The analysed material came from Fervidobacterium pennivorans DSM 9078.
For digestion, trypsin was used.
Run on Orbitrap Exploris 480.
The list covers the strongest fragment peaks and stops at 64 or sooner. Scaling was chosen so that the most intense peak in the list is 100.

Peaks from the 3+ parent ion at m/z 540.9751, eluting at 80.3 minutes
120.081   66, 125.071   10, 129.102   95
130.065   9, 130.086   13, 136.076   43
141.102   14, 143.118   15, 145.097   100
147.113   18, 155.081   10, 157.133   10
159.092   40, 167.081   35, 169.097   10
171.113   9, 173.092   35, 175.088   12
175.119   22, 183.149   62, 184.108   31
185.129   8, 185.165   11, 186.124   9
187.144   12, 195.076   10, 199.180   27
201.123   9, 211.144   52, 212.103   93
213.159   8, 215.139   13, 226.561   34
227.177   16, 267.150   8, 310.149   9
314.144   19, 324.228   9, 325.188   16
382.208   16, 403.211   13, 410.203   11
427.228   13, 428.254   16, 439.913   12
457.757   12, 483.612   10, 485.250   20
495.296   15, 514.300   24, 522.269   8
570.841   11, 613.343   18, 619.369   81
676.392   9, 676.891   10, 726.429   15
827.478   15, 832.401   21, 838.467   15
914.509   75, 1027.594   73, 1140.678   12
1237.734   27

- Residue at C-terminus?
  Arginine, symbol R.

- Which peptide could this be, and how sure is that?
  TAPNPIISTLKYFR
Match confidence: 0.99
Alternatives: n/a

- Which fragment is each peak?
  120.08,immonium F
136.08,immonium Y
141.10,AP-28 internal
145.10,a2
155.08,b2-18
169.10,AP internal
173.09,b2
175.12,y1
183.15,PI-28 internal
184.11,PN-28 internal
187.14,TL-28 internal
199.18,II-28 internal
201.12,IS internal
211.14,PI internal
212.10,PN internal
215.14,TL internal
227.18,II internal
324.23,PII internal
325.19,NPI internal
457.76,y7^2
483.61,y12^3
485.25,y3
514.30,y8^2
570.84,y9^2
613.34,y4
619.37,y10^2
676.39,y11^2
676.89,y11^2+i
726.43,y5
827.48,y6
914.51,y7
1027.59,y8
1140.68,y9
1237.73,y10